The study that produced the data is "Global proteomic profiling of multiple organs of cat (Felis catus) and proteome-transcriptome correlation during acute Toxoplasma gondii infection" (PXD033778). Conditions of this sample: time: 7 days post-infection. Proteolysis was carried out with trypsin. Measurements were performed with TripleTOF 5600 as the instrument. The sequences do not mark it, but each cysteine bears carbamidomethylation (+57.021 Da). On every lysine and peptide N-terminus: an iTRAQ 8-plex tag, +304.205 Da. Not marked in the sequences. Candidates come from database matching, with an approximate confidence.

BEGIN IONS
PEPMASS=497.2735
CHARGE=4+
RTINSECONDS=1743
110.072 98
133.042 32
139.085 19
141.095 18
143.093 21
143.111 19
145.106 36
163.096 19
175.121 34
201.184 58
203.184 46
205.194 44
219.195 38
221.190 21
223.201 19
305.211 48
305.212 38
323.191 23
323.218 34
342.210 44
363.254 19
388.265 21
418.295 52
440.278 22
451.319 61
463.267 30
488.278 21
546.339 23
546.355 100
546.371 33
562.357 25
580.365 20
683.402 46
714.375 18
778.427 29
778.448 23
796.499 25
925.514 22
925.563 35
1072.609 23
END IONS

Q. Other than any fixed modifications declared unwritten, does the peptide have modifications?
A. No, none.

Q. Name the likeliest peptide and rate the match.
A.
  IQHLEFSCSEK (prob. 0.90)

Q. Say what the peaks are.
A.
* 546.355 = b2
* 110.072 = immonium H
* 451.319 = y1
* 418.295 = b1
* 683.402 = b3
* 342.210 = b3++
* 305.212 = cleaved tag
* 133.042 = immonium C(cam)
* 463.267 = b5++
* 562.357 = y2-H2O
* 796.499 = b4
* 1072.609 = b6
* 580.365 = y2

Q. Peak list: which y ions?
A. y1 and y2.